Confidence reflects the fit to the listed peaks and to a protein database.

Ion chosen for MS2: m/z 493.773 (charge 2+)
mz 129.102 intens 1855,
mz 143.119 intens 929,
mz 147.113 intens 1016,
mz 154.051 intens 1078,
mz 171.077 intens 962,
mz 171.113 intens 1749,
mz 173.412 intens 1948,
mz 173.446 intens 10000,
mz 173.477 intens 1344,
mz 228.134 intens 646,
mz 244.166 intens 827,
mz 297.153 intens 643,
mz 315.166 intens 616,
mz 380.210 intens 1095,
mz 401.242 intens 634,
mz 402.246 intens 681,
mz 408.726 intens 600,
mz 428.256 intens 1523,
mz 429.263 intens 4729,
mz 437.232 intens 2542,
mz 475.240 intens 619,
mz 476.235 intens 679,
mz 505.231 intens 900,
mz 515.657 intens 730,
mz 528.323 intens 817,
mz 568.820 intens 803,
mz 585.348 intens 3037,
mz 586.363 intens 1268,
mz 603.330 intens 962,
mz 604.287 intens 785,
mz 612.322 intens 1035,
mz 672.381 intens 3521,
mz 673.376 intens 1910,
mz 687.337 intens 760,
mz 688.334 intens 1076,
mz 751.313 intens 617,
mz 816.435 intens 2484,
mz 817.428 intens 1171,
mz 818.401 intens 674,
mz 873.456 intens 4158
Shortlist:
1) LGGSSGGARPK - 99%
Calculated monoisotopic mass: 985.5305 Da
Bond coverage: 8 of 10
Species: Fusobacterium nucleatum
Peak assignments:
y1-H2O 129.102
a2 143.119
y1 147.113
b2 171.113
b3 228.134
y2 244.166
b4-H2O 297.153
b4 315.166
y8 2+ 380.210
y9 2+ 408.726
y10 2+ 437.232
y5 528.323
y6 585.348
y7 672.381
y9 816.435
y10 873.456

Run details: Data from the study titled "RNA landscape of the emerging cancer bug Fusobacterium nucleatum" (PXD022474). Sample organism: Fusobacterium nucleatum subsp. nucleatum ATCC 23726. Recorded for this sample: strain: ATCC 23726. Digestion protease: trypsin. Instrument: Orbitrap Fusion, HCD.